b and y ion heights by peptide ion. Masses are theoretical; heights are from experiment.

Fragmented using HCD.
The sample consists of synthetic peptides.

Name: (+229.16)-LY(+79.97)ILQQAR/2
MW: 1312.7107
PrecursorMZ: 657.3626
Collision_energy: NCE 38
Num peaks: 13
175.119 999 y1
246.156 310 y2
343.254 480 b1
374.215 290 y3
502.273 230 y4
586.284 450 b2
615.357 190 y5
699.368 689 b3
728.441 130 y6
812.452 490 b4
940.511 290 b5
971.471 170 y7
1068.569 110 b6

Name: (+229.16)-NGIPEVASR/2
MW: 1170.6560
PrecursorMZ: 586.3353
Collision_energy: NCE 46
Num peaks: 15
175.119 579 y1
262.151 110 y2
333.188 100 y3
344.213 350 b1
401.235 999 b2
432.257 370 y4
514.319 979 b3
561.299 30 y5
611.371 30 b4
658.352 370 y6
740.414 470 b5
771.436 30 y7
828.457 90 y8
839.482 50 b6
910.520 10 b7

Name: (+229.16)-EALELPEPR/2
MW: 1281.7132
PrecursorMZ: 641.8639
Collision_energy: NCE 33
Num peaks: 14
175.119 90 y1
272.172 999 y2
359.213 120 b1
430.250 110 b2
498.267 50 y4
543.334 120 b3
611.351 180 y5
672.377 460 b4
740.394 40 y6
785.461 400 b5
853.478 50 y7
882.513 40 b6
924.515 110 y8
1011.556 460 b7

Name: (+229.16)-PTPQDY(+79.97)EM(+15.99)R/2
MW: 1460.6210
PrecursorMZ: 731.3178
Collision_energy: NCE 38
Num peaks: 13
175.119 559 y1
322.154 210 y2
327.223 30 b1
428.271 999 b2
517.686 20 y7²⁺
525.323 20 b3
653.382 170 b4
694.227 170 y4
768.409 739 b5
1011.439 100 b6
1034.365 80 y7
1140.481 280 b7
1287.517 40 b8

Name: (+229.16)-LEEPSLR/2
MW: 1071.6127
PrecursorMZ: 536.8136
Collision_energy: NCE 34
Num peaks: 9
175.119 460 y1
288.203 40 y2
343.254 150 b1
472.288 999 y4
601.330 939 y5
698.392 10 b4
730.373 170 y6
785.424 380 b5
898.508 190 b6

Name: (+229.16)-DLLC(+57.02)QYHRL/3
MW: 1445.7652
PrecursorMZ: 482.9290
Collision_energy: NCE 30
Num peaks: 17
132.102 70 y1
213.135 90 y3²⁺
288.203 180 y2
294.666 70 y4²⁺
345.197 300 b1
358.696 20 y5²⁺
425.262 509 y3
438.711 130 y6²⁺
458.281 989 b2
571.365 999 b3
580.292 30 b7²⁺
588.325 549 y4
716.384 360 y5
731.396 220 b4
859.455 160 b5
876.414 200 y6
1022.518 30 b6

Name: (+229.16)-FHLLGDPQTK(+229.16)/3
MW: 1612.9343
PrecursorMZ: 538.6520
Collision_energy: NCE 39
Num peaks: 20
239.165 10 y2²⁺
257.652 260 b2²⁺
303.195 20 y3²⁺
314.194 250 b3²⁺
351.721 250 y4²⁺
370.736 50 b4²⁺
376.276 300 y1
377.239 230 b1
399.247 50 b5²⁺
456.761 320 b6²⁺
477.323 689 y2
514.298 999 b2
605.382 200 y3
627.382 270 b3
702.435 320 y4
740.466 60 b4
797.487 40 b5
817.462 10 y5
874.483 30 y6
912.514 170 b6